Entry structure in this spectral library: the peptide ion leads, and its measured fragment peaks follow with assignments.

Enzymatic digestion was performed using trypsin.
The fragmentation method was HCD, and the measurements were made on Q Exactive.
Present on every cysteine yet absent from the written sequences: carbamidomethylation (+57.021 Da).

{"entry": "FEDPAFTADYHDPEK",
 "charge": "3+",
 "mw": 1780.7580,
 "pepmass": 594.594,
 "mass": [185.092,185.165,186.091,187.108,199.108,213.087,213.161,227.102,242.151,249.124,253.094,258.146,266.115,277.119,284.125,301.129,306.119,316.166,324.119,373.209,392.146,405.191,416.157,531.181,576.867,584.878,602.215,625.300,660.336,703.271,738.359,769.409,788.357,850.336,876.411,921.382,974.422,975.469,1075.466,1222.546],
 "relInt": [21,22,35,14,13,36,13,19,19,100,31,18,14,32,46,15,14,14,15,72,16,16,32,23,15,20,26,19,16,35,20,18,25,25,23,15,27,29,36,17],
 "ion": ["","","","y3(2+)","","","","","","a2","","y2-H2O","","b2","int DPA","","","int PAF","","y3","b3","","int DYH","int DYHD","","","","y5","","","","","y6","","","","y8","","y9","y10"]}
Assignment confidence: 99%

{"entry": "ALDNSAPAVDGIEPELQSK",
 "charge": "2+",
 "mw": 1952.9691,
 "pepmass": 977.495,
 "mass": [185.129,195.077,202.082,227.103,230.078,234.145,268.167,283.144,299.100,300.156,311.140,317.110,325.115,327.131,338.136,340.187,343.123,344.195,345.177,353.110,362.205,369.180,370.137,371.121,383.195,424.148,442.158,468.246,475.289,509.237,525.306,682.340,701.382,812.418,830.428,1000.523,1115.559,1214.632,1382.724,1383.702],
 "relInt": [11,7,13,23,13,13,7,21,22,15,11,13,6,6,12,7,6,7,14,15,18,10,17,7,24,12,14,19,19,15,6,13,100,23,18,22,20,12,37,21],
 "ion": ["b2","","int NS","int EP","int DN","y2","int PAV","","int DNS-H2O","b3","","int DNS","","","","int IEP","","y3-H2O","y3-NH3","","y3","","","","int PAVD","","","int PELQ","y4","","","","y6","y7-H2O","y7","y9","y10","y11","y13",""]}
Assignment confidence: 99%

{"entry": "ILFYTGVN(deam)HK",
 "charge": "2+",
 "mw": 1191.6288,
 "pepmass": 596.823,
 "mass": [185.165,199.181,201.124,215.139,225.099,227.176,233.165,248.151,253.093,265.119,266.161,271.105,271.178,283.144,284.172,288.203,381.188,399.200,409.185,483.227,510.230,537.277,555.289,589.354,638.326,648.347,654.357,656.338,761.427,801.389,806.445,832.466,834.425,835.439,904.451,948.464,965.479,966.472,978.520,1062.532],
 "relInt": [15,86,10,12,20,42,17,9,12,11,37,9,11,25,73,100,22,22,10,13,11,14,12,30,18,19,9,10,9,11,9,54,10,10,80,13,12,14,10,13],
 "ion": ["","a2","","","","b2","","","","","y2-H2O","","","","y2","","y3-H2O","y3","int GVN(deam)H","","","","y5","","y6-H2O","","","y6","","y7-H2O","","","","","","y8-H2O","","y8","","y9-NH3"]}
Assignment confidence: 99%